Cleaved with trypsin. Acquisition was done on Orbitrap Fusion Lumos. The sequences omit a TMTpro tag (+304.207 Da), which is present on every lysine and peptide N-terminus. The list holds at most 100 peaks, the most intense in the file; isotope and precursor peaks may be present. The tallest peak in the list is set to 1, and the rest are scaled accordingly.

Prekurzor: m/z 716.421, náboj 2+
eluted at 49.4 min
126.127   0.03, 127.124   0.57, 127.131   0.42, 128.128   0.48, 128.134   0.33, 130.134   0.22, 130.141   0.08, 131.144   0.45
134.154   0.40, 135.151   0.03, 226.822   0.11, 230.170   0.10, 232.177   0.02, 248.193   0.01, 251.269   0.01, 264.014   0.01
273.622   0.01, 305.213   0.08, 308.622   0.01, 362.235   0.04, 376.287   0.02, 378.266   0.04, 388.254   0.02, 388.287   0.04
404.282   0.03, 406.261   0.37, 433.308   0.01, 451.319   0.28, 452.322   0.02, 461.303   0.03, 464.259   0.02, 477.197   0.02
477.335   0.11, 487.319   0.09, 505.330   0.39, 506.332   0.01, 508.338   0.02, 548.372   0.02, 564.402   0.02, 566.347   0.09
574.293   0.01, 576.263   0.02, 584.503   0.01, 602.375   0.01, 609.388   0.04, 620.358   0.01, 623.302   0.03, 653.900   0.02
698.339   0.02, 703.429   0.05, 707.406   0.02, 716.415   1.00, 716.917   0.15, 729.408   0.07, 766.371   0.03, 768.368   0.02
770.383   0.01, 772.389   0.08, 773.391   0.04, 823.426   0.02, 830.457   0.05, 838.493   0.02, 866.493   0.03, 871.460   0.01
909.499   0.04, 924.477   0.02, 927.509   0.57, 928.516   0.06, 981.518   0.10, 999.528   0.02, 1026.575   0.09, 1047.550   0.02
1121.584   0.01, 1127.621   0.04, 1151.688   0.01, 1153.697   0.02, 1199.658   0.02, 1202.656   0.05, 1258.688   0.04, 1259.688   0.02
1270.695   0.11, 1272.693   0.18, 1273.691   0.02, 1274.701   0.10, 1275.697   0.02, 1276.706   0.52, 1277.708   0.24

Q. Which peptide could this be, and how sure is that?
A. TVPTYDK
Probability: 99%
Close rivals: none close

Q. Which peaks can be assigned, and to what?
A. precursor++ (716.415), tag reporter (127.124), y5 (927.509), tag reporter (128.128), tag reporter (131.144), tag reporter (127.131), tag reporter (134.154), b2 (505.330), b1 (406.261), tag reporter (128.134), y1 (451.319), tag reporter (130.134), precursor++ M+1 (716.917), a2 (477.335), b6 (981.518), y2 (566.347), b2-H2O (487.319), y6 (1026.575), tag reporter (130.141), tag ion (305.213), y3 (729.408), y5 M+1 (928.516), y4 (830.457), b4 (703.429), a1 (378.266), y5-H2O (909.499), b5 (866.493), tag reporter (126.127), tag reporter (135.151), int PTYD (477.197), y5++ (464.259), a5 (838.493), y1 M+1 (452.322), b2 M+1 (506.332), y1-H2O (433.308)

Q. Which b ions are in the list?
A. b1, b2, b4, b5 and b6.

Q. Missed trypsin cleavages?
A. Zero.

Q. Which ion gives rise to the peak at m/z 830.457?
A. The peak at m/z 830.457 belongs to y4, i.e. the last 4 residues (TYDK), charge 1+.

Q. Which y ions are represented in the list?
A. y1, y2, y3, y4, y5 and y6.